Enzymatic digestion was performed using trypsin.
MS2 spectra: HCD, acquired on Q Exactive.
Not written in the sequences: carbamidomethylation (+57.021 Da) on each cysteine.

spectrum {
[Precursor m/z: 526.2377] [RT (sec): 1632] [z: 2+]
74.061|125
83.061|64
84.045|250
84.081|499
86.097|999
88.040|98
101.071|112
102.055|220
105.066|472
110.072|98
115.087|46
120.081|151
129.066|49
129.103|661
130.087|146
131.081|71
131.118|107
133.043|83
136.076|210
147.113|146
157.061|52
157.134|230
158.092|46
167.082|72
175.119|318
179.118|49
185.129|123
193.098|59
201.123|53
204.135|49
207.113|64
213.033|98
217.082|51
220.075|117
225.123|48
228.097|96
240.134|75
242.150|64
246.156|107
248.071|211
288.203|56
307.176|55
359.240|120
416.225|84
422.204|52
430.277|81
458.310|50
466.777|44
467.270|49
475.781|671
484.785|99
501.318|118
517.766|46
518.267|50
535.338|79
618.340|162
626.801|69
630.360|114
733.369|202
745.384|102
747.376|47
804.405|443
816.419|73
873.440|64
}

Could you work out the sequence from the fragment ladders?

Precursor record: m/z 526.2377 | charge 2+ | neutral mass 1050.461 Da.

With water plus a proton (19.018) as the starting point, the y ladder from the C-terminus reads:
y1 175.119: +156.101 = R
y2 246.156: +71.037 = A
y3 359.240: +113.084 = L/I
y4 458.310: +99.070 = V
y5 618.340: +160.030 = C(+57.02)
y6 733.369: +115.029 = D
y7 804.405: +71.036 = A
End of the y ladder to MH+: 247.06 = a gap, perhaps C(+57.02) + S

From these steps alone: [gap 247.06]ADCVLAR. Read L as L or I.

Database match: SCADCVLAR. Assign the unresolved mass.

247.06 Da is SC(cam), whose residues add up to 247.063.
Calculated mass 1050.459 Da; observed 1050.461 Da.

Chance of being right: 0.99
Annotated peaks: 86.097 -> immonium L/I; 88.040 -> immonium D; 133.043 -> immonium C(cam); 158.092 -> y1-NH3; 175.119 -> y1; 220.075 -> a2; 246.156 -> y2; 248.071 -> b2; 359.240 -> y3; 458.310 -> y4; 618.340 -> y5; 733.369 -> y6; 804.405 -> y7